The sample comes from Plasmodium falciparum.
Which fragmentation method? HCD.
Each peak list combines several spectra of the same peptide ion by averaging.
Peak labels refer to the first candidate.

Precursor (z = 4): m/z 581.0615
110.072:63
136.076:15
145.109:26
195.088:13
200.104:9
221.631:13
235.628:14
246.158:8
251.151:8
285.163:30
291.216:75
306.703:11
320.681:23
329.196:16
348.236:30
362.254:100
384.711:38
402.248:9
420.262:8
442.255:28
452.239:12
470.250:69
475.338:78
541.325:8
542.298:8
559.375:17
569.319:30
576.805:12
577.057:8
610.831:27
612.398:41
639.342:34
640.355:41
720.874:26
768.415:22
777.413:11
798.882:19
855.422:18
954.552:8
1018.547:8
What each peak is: 362.254 y2, 475.338 y3, 291.216 y1, 470.250 b3, 110.072 immonium H, 612.398 y4, 640.355 b5, 384.711 b6^2+, 639.342 y10^2+, 569.319 b4, 285.163 b4^2+, 442.255 a3, 610.831 y9^2+, 145.109 intact tag, 720.874 y11^2+, 320.681 b5^2+, 768.415 b6, 798.882 b13^2+, 855.422 b14^2+, 136.076 immonium Y, 235.628 b3^2+, 195.088 internal GH, 576.805 prec-NH3^4+, 452.239 b3-H2O, 777.413 y12^2+, 306.703 y4^2+, 200.104 internal AQ, 542.298 y8^2+, 541.325 a4, 246.158 b1, 954.552 y7, 420.262 y6^2+, 577.057 prec-NH3^4+ iso1, 251.151 internal IH
Possible peptides: {"(itraq4)-TSHVAQIYGHEDNIHLAK(itraq4)": 0.99}
Mods: an iTRAQ 4-plex tag on the N-terminus and an iTRAQ 4-plex tag on K18
Bond coverage: 16 of 17
Stretches of unproven order: S2-H3